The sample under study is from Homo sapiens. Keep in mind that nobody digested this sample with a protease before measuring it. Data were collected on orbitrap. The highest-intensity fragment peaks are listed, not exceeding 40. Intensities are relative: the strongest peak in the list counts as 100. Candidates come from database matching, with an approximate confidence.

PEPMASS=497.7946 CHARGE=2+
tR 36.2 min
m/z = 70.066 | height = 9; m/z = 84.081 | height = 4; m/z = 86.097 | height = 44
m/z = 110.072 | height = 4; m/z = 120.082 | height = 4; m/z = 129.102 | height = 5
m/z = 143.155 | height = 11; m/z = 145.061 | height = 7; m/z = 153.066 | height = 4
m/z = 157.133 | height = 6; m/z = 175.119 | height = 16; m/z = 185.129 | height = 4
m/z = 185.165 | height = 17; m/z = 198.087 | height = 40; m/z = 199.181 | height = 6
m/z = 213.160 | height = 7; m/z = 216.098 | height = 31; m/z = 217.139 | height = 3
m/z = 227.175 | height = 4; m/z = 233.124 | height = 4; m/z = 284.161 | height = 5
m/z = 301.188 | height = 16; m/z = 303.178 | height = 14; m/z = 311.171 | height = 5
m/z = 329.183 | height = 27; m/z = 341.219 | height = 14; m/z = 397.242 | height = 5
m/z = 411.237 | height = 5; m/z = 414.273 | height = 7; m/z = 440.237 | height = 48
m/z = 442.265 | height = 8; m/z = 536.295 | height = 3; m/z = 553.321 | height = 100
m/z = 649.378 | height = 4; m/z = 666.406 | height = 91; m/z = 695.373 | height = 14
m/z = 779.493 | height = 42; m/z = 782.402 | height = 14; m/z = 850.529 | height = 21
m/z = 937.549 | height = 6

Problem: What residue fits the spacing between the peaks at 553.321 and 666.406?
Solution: It works out to 113.085, which fits leucine or isoleucine (L/I) (residue mass 113.084).

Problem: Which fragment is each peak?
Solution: y1 175.119, y2 303.178, y3 440.237, y4 553.321, y5 666.406, y6 779.493, y7 850.529, b2 145.061, b3 216.098, b4 329.183, b5 442.265, y4-NH3 536.295, y5-NH3 649.378, b3-H2O 198.087, b4-H2O 311.171, a4 301.188, a5 414.273, int(AL-CO) 157.133, int(AL) 185.129, int(LI-CO) 199.181, int(LI) 227.175, imm(L/I) 86.097, imm(H) 110.072

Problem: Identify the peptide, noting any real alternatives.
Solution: GSALILHQR
Estimated confidence: 0.99

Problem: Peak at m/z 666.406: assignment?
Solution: m/z 666.406, ion y5, the last 5 residues (ILHQR), charge 1+.

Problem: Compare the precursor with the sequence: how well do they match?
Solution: The error is +2.7 ppm relative to the theoretical m/z of 497.7933.

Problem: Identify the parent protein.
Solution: Zinc finger protein 24 (ZNF24, P17028), residues 263 to 271.